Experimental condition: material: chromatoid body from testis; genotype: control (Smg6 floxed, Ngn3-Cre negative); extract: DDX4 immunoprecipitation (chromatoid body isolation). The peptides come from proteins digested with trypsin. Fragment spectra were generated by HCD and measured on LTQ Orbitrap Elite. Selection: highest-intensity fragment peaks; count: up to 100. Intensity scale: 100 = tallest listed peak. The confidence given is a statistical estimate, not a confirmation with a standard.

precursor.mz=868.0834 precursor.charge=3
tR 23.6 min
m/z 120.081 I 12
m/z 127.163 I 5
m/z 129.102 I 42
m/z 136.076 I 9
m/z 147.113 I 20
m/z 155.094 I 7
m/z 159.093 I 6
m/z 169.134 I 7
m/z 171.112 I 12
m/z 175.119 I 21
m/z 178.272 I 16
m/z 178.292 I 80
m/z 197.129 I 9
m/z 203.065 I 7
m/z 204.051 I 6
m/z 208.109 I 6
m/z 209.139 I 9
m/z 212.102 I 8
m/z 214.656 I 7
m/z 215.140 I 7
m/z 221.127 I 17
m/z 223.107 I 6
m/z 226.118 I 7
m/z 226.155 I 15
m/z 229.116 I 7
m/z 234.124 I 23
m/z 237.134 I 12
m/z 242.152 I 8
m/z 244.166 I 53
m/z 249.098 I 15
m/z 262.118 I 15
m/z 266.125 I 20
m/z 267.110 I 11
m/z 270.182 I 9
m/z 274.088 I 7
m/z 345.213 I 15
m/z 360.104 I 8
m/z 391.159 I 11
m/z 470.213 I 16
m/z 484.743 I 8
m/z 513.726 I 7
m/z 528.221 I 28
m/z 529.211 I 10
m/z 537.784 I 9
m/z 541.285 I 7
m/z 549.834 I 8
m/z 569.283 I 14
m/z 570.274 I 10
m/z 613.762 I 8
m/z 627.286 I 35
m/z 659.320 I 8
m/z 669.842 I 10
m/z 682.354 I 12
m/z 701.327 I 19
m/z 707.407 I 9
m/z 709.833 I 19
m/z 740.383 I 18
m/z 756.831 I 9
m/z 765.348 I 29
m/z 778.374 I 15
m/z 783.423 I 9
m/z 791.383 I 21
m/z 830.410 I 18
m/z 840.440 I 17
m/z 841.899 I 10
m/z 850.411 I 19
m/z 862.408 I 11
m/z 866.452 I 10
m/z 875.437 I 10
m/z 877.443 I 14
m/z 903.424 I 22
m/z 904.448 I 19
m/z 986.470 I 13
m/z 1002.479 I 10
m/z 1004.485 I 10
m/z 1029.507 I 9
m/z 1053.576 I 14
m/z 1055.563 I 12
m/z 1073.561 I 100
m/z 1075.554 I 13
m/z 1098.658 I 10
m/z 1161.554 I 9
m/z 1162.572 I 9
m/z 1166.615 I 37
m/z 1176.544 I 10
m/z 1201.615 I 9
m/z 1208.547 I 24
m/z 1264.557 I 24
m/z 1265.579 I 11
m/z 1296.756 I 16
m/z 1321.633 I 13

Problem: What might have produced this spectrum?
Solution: NFEHVLYTMEHQPVVSC[+57.0215]SVTPK (99%)

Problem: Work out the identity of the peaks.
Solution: {"1073.561": "y10+", "244.166": "y2+", "129.102": "y1-H2O+", "627.286": "b5+", "765.348": "b12++", "528.221": "b4+", "1264.557": "b10+", "234.124": "a2+", "903.424": "b7+", "791.383": "y14-NH3++", "147.113": "y1+", "266.125": "int. HQ", "701.327": "b11++", "850.411": "y15++", "740.383": "b6+", "345.213": "y3+", "778.374": "y7+", "226.155": "y2-H2O+", "249.098": "int. EH-H2O", "262.118": "b2+", "877.443": "y8+", "986.470": "b8-H2O+", "1321.633": "y12-NH3+", "1055.563": "y10-H2O+", "237.134": "int. HV", "120.081": "imm F", "391.159": "b3+", "862.408": "precursor-NH3+++", "267.110": "int. EH", "1004.485": "b8+", "875.437": "a7+", "841.899": "y15-NH3++", "669.842": "y12++", "197.129": "int. PV", "136.076": "imm Y", "1029.507": "y18-NH3++", "756.831": "b12-NH3++", "1201.615": "y11+", "1162.572": "y20-NH3++", "209.139": "int. HV-CO", "226.118": "int. QP", "169.134": "int. PV-CO"}

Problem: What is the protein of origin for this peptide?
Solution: Disintegrin and metalloproteinase domain-containing protein 1a (Adam1a, Q60813), residues 185 to 206 (shared; other genes: 1).

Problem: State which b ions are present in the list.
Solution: b2, b3, b4, b5, b6, b7, b8, b10, b11 and b12.

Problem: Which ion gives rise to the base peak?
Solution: m/z 1073.561 represents y10+, namely the last 10 residues (PVVSCSVTPK), charge 1+.

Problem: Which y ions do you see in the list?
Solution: y1, y2, y3, y7, y8, y10, y11, y12 and y15.